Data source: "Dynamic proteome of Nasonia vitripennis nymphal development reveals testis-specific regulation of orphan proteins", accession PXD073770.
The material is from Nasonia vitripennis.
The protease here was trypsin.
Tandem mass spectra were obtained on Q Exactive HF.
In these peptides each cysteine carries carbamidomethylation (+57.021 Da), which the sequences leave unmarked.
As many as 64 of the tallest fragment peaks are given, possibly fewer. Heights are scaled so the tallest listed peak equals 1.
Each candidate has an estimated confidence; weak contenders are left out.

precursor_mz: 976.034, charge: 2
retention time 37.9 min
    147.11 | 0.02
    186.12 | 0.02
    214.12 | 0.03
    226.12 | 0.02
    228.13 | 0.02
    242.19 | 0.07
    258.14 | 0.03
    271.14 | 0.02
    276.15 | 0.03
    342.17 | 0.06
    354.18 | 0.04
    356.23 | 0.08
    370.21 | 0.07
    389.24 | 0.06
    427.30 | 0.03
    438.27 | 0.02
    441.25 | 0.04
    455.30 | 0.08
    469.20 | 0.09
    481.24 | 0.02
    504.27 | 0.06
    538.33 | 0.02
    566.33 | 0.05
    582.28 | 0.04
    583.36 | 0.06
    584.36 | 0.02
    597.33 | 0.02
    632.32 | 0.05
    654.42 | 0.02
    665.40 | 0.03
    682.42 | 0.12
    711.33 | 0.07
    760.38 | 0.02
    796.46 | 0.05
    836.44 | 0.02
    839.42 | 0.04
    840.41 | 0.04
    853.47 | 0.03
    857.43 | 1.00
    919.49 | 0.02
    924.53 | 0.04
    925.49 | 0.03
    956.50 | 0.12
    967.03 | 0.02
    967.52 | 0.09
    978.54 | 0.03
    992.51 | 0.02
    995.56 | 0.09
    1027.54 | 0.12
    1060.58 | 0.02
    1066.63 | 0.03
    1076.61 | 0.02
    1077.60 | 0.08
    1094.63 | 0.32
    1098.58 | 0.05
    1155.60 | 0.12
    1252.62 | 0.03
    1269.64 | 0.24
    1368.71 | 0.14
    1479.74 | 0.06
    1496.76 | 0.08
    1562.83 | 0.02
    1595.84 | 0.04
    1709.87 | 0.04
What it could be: {"LKNVQVNGAAVPQQDLEK": "almost certain, 99%"}
Calculated mass: 1950.0534 Da | Bonds covered: 17 of 17 | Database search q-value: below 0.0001 | From protein: Apolipophorins (100120378, A0A7M7G5E8) | Taxon: Nasonia vitripennis | Residues the ladder does not order: none
Peak labels:
    147.11 | 0.02 [y(1)]
    186.12 | 0.02 [internal-NV-CO]
    214.12 | 0.03 [internal-NV]
    226.12 | 0.02 [internal-PQ]
    228.13 | 0.02 [internal-VQ]
    242.19 | 0.07 [b(2)]
    258.14 | 0.03 [y(2)-H2O]
    271.14 | 0.02 [internal-VNG]
    276.15 | 0.03 [y(2)]
    342.17 | 0.06 [internal-NVQ]
    354.18 | 0.04 [internal-PQQ]
    356.23 | 0.08 [b(3)]
    370.21 | 0.07 [n/a]
    389.24 | 0.06 [y(3)]
    427.30 | 0.03 [a(4)]
    438.27 | 0.02 [b(4)-NH3]
    441.25 | 0.04 [internal-NVQV]
    455.30 | 0.08 [b(4)]
    469.20 | 0.09 [internal-PQQD]
    481.24 | 0.02 [n/a]
    504.27 | 0.06 [y(4)]
    538.33 | 0.02 [n/a]
    566.33 | 0.05 [b(5)-NH3]
    582.28 | 0.04 [internal-PQQDL]
    583.36 | 0.06 [n/a]
    584.36 | 0.02 [n/a]
    597.33 | 0.02 [n/a]
    632.32 | 0.05 [y(5)]
    654.42 | 0.02 [n/a]
    665.40 | 0.03 [b(6)-NH3]
    682.42 | 0.12 [b(6)]
    711.33 | 0.07 [internal-PQQDLE]
    760.38 | 0.02 [y(6)]
    796.46 | 0.05 [b(7)]
    836.44 | 0.02 [n/a]
    839.42 | 0.04 [y(7)-H2O]
    840.41 | 0.04 [y(7)-NH3]
    853.47 | 0.03 [n/a]
    857.43 | 1.00 [y(7)]
    919.49 | 0.02 [y(17)++]
    924.53 | 0.04 [b(9)]
    925.49 | 0.03 [n/a]
    956.50 | 0.12 [y(8)]
    967.03 | 0.02 [p-H2O++]
    967.52 | 0.09 [p-NH3++]
    978.54 | 0.03 [n/a]
    992.51 | 0.02 [n/a]
    995.56 | 0.09 [b(10)]
    1027.54 | 0.12 [y(9)]
    1060.58 | 0.02 [n/a]
    1066.63 | 0.03 [a(11)]
    1076.61 | 0.02 [n/a]
    1077.60 | 0.08 [b(11)-NH3]
    1094.63 | 0.32 [b(11)]
    1098.58 | 0.05 [y(10)]
    1155.60 | 0.12 [y(11)]
    1252.62 | 0.03 [y(12)-NH3]
    1269.64 | 0.24 [y(12)]
    1368.71 | 0.14 [y(13)]
    1479.74 | 0.06 [y(14)-NH3]
    1496.76 | 0.08 [y(14)]
    1562.83 | 0.02 [b(15)]
    1595.84 | 0.04 [y(15)]
    1709.87 | 0.04 [y(16)]